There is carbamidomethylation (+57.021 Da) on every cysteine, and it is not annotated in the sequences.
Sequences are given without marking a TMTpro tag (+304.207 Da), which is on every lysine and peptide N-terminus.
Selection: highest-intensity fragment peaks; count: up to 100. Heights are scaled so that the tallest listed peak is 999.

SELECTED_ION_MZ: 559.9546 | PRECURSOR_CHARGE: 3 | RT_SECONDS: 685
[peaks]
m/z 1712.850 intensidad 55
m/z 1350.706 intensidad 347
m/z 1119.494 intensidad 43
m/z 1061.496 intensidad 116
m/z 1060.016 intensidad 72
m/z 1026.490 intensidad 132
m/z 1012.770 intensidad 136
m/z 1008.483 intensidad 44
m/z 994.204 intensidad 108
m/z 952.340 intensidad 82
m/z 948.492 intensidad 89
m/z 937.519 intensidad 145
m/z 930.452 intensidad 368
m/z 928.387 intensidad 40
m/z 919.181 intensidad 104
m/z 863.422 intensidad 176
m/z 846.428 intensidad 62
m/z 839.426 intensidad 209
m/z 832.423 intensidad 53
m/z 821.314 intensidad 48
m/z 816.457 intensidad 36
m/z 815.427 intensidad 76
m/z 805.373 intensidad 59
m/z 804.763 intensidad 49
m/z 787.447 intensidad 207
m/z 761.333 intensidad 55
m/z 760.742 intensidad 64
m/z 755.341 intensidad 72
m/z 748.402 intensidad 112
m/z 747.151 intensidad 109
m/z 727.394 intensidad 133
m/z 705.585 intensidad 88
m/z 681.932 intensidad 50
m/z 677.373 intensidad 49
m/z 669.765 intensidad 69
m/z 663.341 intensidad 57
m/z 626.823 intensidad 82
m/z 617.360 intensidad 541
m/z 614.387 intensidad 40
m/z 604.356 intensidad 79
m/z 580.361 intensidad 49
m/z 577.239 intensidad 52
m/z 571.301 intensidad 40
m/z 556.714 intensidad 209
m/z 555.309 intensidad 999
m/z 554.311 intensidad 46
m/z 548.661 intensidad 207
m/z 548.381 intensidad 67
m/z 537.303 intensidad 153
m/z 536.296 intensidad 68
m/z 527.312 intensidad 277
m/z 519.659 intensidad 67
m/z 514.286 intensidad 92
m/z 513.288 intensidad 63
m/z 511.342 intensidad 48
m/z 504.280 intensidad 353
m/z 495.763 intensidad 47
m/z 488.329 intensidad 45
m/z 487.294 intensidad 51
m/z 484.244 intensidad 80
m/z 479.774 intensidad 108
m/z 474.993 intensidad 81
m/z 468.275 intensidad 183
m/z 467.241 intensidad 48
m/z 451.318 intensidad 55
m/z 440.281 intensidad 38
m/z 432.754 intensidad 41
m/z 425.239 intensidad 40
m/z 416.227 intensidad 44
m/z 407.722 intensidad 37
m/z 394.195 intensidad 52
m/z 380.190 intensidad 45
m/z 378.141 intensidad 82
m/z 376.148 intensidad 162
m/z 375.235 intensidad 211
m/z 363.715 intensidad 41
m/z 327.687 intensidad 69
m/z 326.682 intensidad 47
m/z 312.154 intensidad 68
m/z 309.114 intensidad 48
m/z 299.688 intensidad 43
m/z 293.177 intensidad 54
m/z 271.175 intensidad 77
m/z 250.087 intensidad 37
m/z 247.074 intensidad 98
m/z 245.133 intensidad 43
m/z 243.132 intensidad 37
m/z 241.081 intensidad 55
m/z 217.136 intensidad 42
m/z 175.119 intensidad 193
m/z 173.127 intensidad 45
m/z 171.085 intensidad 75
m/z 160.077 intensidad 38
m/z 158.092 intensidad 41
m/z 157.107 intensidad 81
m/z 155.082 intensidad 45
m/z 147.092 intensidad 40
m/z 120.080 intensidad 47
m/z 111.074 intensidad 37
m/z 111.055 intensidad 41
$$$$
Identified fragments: 175.119 y1 +R, 375.235 y3 +SI, 504.280 y4 +E, 617.360 y5 +L, 748.402 y6 +M, 863.422 y7 +D, 1026.490 y8 +Y, 468.275 b1 +Y, 555.309 b2 +S, 815.427 b4 +PY, 930.452 b5 +D, 1061.496 b6 +M, 157.107 y1-H2O, 158.092 y1-NH3, 271.175 y2-NH3, 1008.483 y8-H2O, 537.303 b2-H2O, 440.281 a1, 527.312 a2, 839.426 precursor^2, 217.136 int ML-CO, 243.132 int LE, 245.133 int ML, 247.074 int DM, 376.148 int PYD
Ranking:
#1 YSPYDMLESIR (secure)
Chemical formula: C69[13C]7H117N15[15N]2O23S
Intensity explained: 47%
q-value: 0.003
Measured neutral mass: 1676.842 Da
Specificity: one end was not made by the enzyme
Residues the ladder does not order: S9-I10

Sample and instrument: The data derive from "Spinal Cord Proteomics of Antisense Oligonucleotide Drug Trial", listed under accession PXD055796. Sample species: Homo sapiens. Sample conditions: run type: fraction series; material: spinal cord tissue; extract: high-pH reversed-phase peptide fraction; fraction: 86. The digest was prepared with trypsin. Instrument and fragmentation method: Orbitrap Astral, HCD.